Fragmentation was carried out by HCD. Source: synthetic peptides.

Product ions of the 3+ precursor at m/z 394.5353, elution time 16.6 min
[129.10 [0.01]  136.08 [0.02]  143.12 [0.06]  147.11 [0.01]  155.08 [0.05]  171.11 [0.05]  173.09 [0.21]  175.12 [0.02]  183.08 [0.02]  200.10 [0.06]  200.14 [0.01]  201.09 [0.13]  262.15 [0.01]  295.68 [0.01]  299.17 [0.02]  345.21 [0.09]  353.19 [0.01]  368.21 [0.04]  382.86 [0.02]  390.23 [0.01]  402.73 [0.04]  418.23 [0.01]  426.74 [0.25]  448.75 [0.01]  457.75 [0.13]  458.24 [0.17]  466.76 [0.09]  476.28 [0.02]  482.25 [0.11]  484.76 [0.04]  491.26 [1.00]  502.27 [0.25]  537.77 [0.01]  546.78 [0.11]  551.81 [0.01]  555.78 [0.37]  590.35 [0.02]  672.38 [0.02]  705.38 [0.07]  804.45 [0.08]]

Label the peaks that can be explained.
175.12 → y1
262.15 → y2
476.28 → y4
345.21 → y6²⁺
426.74 → y7²⁺
491.26 → y8²⁺
555.78 → y9²⁺
201.09 → b2
672.38 → y6-NH3
418.23 → y7-NH3²⁺
482.25 → y8-H2O²⁺
546.78 → y9-H2O²⁺
183.08 → b2-H2O
173.09 → a2
136.08 → imm Y

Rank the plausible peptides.
AEEYGRTLSR (prob. 99%)